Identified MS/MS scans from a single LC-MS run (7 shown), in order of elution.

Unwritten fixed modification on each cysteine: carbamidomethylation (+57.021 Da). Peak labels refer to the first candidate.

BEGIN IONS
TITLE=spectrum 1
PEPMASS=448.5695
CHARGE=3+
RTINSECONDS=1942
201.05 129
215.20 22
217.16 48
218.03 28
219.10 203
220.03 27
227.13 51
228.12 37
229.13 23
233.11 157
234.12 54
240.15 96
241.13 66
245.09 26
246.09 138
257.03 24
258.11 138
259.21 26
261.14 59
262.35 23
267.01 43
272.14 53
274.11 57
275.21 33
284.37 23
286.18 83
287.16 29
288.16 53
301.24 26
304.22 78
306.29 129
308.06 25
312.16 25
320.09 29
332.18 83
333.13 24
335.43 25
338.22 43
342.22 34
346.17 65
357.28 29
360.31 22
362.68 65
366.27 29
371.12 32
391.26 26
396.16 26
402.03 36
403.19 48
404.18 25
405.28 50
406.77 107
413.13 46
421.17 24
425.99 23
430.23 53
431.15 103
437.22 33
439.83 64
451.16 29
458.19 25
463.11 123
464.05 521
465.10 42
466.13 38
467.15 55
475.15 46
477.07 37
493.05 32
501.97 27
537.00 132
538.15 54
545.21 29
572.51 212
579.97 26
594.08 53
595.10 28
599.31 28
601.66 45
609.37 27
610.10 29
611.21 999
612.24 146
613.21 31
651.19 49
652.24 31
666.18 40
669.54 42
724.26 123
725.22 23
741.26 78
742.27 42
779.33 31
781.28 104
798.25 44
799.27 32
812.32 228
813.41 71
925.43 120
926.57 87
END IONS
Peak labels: 346.17 [y3+], 475.15 [y4+], 612.24 [y5+], 741.26 [y6+], 812.32 [y7+], 406.77 [y7++], 925.43 [y8+], 463.11 [y8++], 537.00 [y9++], 572.51 [y10++], 201.05 [b2+], 272.14 [b3+], 258.11 [y2-NH3+], 724.26 [y6-NH3+], 613.21 [y5+ isotope], 725.22 [y6-NH3+ isotope], 742.27 [y6+ isotope], 813.41 [y7+ isotope], 926.57 [y8+ isotope]
Sequence: SIAFLAEHEAQK
Match probability: 99%
Share of listed intensity explained: 27%
Bond coverage: 8 of 11
Protein: Nuclease SbcCD subunit C (sbcC, O06714)
Residues whose order the peaks leave open: S1-I2, A10-K12

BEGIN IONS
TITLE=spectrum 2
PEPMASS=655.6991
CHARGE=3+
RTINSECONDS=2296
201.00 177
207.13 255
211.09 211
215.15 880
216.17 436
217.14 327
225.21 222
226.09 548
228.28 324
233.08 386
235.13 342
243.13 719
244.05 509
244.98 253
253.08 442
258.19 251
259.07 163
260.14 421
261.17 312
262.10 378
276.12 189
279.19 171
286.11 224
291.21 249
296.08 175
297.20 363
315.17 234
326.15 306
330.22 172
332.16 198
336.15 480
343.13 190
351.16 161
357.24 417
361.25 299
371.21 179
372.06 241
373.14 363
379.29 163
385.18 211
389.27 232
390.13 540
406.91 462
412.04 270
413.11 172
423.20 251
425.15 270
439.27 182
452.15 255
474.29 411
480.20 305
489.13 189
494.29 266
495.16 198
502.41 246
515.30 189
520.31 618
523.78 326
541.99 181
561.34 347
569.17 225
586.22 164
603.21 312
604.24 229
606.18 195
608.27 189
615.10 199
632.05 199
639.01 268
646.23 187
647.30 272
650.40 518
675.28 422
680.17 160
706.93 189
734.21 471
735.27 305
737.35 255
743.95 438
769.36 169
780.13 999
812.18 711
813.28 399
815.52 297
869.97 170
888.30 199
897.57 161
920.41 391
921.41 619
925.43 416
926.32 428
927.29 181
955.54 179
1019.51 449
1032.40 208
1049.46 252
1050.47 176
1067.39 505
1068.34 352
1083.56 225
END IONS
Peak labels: 260.14 [y2+], 389.27 [y3+], 502.41 [y4+], 1019.51 [y9+], 780.13 [y14++], 815.52 [y15++], 336.15 [b3+], 371.21 [y3-H2O+], 632.05 [y11++ or b6+]
Sequence: TAYAPQADKPGLHLIEIK
Match probability: 90%
Share of listed intensity explained: 11%
Bond coverage: 6 of 17
Protein: 2-succinyl-5-enolpyruvyl-6-hydroxy-3-cyclohexene-1-carboxylate synthase (menD, P23970)
Residues whose order the peaks leave open: T1-Y3, P5-K9, P10-L14, I17-K18

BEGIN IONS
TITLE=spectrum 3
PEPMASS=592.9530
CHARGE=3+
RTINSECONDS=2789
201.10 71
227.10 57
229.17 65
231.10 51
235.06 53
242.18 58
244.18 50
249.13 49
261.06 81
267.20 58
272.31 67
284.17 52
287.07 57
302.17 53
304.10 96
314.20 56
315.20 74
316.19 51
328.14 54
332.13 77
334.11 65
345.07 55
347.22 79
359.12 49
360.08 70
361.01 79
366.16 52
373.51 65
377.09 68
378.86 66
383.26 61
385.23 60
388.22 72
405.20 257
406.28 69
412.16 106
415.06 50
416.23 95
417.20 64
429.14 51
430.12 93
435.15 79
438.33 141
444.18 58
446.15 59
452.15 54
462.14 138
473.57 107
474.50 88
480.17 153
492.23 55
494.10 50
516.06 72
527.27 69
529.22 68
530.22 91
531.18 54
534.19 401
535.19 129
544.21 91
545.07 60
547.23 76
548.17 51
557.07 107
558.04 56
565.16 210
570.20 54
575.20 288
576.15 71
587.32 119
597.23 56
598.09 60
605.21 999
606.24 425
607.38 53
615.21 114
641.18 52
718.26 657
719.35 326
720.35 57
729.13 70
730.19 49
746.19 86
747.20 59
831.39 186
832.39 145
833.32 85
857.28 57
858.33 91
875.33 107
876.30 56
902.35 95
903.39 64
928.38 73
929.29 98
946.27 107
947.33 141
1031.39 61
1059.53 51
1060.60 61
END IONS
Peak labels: 304.10 [y2+], 405.20 [y3+], 534.19 [y4+], 605.21 [y5+], 718.26 [y6+], 831.39 [y7+], 416.23 [y7++], 902.35 [y8+], 415.06 [b4+], 544.21 [b5+], 615.21 [b6+], 746.19 [b7+], 875.33 [b8+], 438.33 [b8++], 946.27 [b9+], 473.57 [b9++], 530.22 [b10++], 287.07 [y2-NH3+], 597.23 [b6-H2O+], 929.29 [b9-NH3+], 406.28 [y3+ isotope], 535.19 [y4+ isotope], 606.24 [y5+ isotope], 719.35 [y6+ isotope], 876.30 [b8+ isotope], 903.39 [y8+ isotope]
Sequence: AQTNEAMEALIAETER
Match probability: 99%
Share of listed intensity explained: 47%
Bond coverage: 11 of 15
Protein: Amidohydrolase AmhX (amhX, P54983)
Residues whose order the peaks leave open: A1-N4, E15-R16

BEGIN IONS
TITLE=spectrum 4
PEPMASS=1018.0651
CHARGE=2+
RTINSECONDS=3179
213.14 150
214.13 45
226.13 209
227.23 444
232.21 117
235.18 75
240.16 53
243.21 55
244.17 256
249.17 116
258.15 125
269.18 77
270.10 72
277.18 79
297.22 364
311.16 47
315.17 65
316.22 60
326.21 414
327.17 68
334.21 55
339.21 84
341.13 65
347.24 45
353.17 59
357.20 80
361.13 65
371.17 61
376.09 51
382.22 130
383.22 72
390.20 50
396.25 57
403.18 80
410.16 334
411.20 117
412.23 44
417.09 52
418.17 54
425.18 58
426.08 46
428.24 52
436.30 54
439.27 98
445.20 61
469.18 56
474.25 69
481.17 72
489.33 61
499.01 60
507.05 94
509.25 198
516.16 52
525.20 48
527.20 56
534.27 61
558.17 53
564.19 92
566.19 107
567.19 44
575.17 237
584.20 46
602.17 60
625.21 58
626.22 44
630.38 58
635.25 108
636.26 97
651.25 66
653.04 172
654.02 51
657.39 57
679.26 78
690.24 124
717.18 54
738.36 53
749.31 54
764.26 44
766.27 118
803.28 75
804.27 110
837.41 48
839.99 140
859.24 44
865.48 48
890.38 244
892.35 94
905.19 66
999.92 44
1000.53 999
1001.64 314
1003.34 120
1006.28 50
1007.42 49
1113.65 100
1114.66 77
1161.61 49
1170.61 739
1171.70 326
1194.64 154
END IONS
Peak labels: 232.21 [y2+], 361.13 [y3+], 474.25 [y4+], 630.38 [y6+], 804.27 [y8+], 1000.53 [y10+], 1113.65 [y11+], 1170.61 [y12+], 839.99 [y18++], 244.17 [b2+], 357.20 [b3+], 525.20 [b5+], 766.27 [b8+], 865.48 [b9+], 226.13 [b2-H2O+], 227.23 [b2-NH3+], 339.21 [b3-H2O+], 436.30 [b4-H2O+], 507.05 [b5-H2O+], 564.19 [b6-H2O+], 635.25 [b7-H2O+], 749.31 [b8-NH3+], 625.21 [a7+], 738.36 [a8+], 837.41 [a9+], 1001.64 [y10+ isotope], 1171.70 [y12+ isotope]
Sequence: ENLPAGAIVGLPVSSGVIEGR
Match probability: 99%
Share of listed intensity explained: 43%
Bond coverage: 12 of 20
Protein: Rifampicin phosphotransferase (rph, O34309)
Residues whose order the peaks leave open: E1-N2, P4-A5, G6-I8, P12-V13, G16-V17, G20-R21

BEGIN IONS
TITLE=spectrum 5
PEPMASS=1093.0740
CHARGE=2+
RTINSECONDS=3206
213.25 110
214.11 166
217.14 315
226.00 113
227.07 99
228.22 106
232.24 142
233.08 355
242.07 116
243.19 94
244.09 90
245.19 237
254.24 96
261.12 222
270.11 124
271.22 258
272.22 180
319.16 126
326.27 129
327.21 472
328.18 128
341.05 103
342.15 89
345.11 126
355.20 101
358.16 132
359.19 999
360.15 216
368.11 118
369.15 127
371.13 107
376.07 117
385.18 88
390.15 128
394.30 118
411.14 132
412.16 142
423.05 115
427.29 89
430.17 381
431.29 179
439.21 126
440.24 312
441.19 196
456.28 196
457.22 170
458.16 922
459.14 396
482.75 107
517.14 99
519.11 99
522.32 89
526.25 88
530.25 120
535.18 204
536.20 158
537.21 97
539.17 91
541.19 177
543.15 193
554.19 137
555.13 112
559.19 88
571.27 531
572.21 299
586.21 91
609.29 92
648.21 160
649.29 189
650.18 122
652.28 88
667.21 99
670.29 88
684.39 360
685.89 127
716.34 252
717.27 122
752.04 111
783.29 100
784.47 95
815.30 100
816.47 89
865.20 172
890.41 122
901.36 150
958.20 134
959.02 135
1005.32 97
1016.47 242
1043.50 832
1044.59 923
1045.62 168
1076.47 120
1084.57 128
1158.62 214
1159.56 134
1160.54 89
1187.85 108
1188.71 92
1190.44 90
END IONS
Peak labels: 530.25 [y4+], 716.34 [y6+], 815.30 [y7+], 1043.50 [y9+], 1158.62 [y10+], 245.19 [b2+], 359.19 [b3+], 458.16 [b4+], 571.27 [b5+], 684.39 [b6+], 341.05 [b3-H2O+], 440.24 [b4-H2O+], 554.19 [b5-NH3+], 217.14 [a2+], 430.17 [a4+], 360.15 [b3+ isotope], 717.27 [y6+ isotope], 1159.56 [y10+ isotope]
Sequence: MINVLIVEDDPMVGELNKR
Match probability: 99%
Share of listed intensity explained: 34%
Bond coverage: 10 of 18
Protein: Transcriptional regulatory protein MalR (malR, O05251)
Residues whose order the peaks leave open: M1-I2, V7-D9, P11-M12, G14-E15, L16-R19

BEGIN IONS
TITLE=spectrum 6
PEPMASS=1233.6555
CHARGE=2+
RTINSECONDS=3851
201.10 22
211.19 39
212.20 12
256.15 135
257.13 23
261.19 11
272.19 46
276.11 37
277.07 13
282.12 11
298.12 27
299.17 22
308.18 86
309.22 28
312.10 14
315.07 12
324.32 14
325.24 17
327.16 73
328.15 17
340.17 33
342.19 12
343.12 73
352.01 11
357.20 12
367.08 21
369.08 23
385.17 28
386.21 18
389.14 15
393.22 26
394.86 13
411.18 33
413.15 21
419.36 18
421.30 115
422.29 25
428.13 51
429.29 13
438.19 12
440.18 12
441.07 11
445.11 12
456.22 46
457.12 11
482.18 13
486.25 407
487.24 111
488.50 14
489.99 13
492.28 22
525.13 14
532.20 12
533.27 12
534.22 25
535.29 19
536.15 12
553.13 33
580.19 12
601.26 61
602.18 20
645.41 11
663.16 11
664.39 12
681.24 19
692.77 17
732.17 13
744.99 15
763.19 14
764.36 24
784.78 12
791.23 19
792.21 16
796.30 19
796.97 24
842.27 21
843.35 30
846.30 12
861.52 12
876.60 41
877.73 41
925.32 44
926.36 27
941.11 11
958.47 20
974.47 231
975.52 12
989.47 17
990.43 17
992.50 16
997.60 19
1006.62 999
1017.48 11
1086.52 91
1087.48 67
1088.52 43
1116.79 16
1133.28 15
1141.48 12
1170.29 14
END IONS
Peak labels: 276.11 [y2+], 486.25 [y4+], 601.26 [y5+], 1086.52 [y10+], 256.15 [b3+], 327.16 [b4+], 456.22 [b5+], 553.13 [b6+], 876.60 [b9+], 428.13 [a5+], 457.12 [b5+ isotope], 487.24 [y4+ isotope], 602.18 [y5+ isotope], 1087.48 [y10+ isotope]
Sequence: ALAAEPPLILM(ox)DEPFGALDPITR
Match probability: 99%
Share of listed intensity explained: 28%
Bond coverage: 9 of 22
Residues whose order the peaks leave open: A1-A3, P7-I9, L10-E13, P14-L18, P20-I21, T22-R23

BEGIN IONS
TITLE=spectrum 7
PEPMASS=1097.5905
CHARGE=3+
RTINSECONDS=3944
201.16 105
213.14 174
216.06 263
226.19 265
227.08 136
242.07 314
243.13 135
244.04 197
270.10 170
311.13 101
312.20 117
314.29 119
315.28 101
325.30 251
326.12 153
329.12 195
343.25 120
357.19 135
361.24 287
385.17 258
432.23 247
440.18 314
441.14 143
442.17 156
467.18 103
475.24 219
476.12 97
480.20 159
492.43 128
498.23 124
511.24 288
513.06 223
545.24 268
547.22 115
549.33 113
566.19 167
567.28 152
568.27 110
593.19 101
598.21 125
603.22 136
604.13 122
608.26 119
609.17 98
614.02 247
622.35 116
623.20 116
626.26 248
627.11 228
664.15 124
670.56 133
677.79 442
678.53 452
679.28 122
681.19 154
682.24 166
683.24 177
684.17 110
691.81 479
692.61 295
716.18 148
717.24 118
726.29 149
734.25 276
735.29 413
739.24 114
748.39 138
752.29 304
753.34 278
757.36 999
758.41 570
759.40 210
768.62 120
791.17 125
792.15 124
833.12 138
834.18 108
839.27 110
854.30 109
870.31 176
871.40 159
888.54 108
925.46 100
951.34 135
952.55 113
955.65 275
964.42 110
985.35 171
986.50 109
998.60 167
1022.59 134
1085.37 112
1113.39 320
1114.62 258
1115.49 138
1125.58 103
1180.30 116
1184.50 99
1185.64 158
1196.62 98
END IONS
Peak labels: 361.24 [y3+], 432.23 [y4+], 545.24 [y5+], 757.36 [y7+], 998.60 [y9+], 1113.39 [y10+], 1184.50 [y11+], 691.81 [y13++], 242.07 [b2+], 467.18 [b4+], 566.19 [b5+], 752.29 [b7+], 964.42 [b9+], 677.79 [b12++], 735.29 [b7-NH3+], 311.13 [a3+], 734.25 [b13++ or b7-H2O+], 758.41 [y7+ isotope]
Sequence: KLPQVDAPDFDQILSQLPTADQLPDIATIK
Match probability: 99%
Share of listed intensity explained: 30%
Bond coverage: 14 of 29
Protein: Uncharacterized protein YhgE (yhgE, P32399)
Residues whose order the peaks leave open: K1-L2, P3-Q4, D6-A7, P8-D9, F10-Q12, I13-L17, P18-T19, Q22-L23, P24-D25, T28-K30

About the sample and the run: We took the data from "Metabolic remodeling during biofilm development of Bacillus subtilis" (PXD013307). Derived from Bacillus subtilis subsp. subtilis NCIB 3610 = ATCC 6051 = DSM 10. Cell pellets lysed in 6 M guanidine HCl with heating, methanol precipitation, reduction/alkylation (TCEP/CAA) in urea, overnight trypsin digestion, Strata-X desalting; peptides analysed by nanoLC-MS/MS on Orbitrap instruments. Experimental condition: strain: NCIB 3610; material: pellicle biofilm cells; time: 32 h. The proteins underwent trypsin digestion. Precursor fragmentation: HCD. The fragment scans are low resolution (about ±0.5 m/z).